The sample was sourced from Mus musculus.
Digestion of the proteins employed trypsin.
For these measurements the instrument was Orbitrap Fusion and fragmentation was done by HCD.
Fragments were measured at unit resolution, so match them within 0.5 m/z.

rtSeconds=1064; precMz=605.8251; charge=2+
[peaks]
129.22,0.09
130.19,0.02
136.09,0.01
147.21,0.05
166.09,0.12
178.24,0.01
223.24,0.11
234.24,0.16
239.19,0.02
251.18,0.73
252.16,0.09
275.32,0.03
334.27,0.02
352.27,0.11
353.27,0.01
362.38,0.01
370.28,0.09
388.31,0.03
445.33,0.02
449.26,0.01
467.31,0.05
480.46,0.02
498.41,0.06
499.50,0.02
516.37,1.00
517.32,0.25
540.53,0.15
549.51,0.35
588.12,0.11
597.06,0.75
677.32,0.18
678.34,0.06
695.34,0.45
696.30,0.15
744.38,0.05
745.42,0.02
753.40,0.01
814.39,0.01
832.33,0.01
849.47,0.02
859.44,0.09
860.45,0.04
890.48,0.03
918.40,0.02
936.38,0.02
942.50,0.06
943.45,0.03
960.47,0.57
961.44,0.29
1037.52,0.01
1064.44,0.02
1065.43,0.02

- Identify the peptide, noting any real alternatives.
  LHTDLDPGSKK - very high

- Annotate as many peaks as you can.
  129.22 = y1-18 or y2-18^2; 147.21 = y1; 223.24 = a2; 251.18 = b2; 275.32 = y2; 352.27 = b3; 353.27 = b3 M+1; 449.26 = b4-18; 467.31 = b4; 498.41 = y5-18; 499.50 = y5-18 M+1; 516.37 = y5; 517.32 = y5 M+1; 540.53 = y10-18^2; 549.51 = y10^2; 597.06 = p-18^2; 677.32 = b6-18; 695.34 = b6; 696.30 = b6 M+1; 744.38 = y7; 745.42 = y7 M+1; 859.44 = y8; 860.45 = y8 M+1; 918.40 = b9-18; 936.38 = b9; 942.50 = y9-18; 960.47 = y9; 961.44 = y9 M+1

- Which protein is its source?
  Cadherin-8 (Cdh8, P97291), residues 85 to 95 (not unique: other genes encoding it, 1).

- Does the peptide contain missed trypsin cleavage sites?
  Missed after K10; count 1.

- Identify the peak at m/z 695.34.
  For m/z 695.34, the assignment is b6: the first 6 residues (LHTDLD), charge 1+.

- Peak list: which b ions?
  b2, b3, b4, b6 and b9.